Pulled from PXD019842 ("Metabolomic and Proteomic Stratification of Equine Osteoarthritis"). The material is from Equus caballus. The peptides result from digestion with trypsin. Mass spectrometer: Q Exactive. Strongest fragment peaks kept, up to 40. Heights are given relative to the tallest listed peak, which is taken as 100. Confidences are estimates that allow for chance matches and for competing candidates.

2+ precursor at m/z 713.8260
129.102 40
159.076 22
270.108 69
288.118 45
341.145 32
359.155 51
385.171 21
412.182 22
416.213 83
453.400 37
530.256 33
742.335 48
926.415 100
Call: ASEAAAPSPDNPGDK
Certainty: 99%
Next best: nothing close
Error: +0.2 ppm | Backbone bonds with an ion: 7 of 14 | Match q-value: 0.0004 | Protein match: Tensin 3 (TNS3, A0A3Q2I8X2) | Residues: 1288-1302 | Protein's organism: Equus caballus | Neutral mass: 1425.637 Da | Residues whose order the peaks leave open: A1-S2, P7-S8, P9-D10, P12-K15
Peak annotations:
m/z 129.102: y1-H2O
m/z 159.076: b2
m/z 270.108: b3-H2O
m/z 288.118: b3
m/z 341.145: b4-H2O
m/z 359.155: b4
m/z 412.182: b5-H2O
m/z 416.213: y4
m/z 530.256: y5
m/z 742.335: y7
m/z 926.415: y9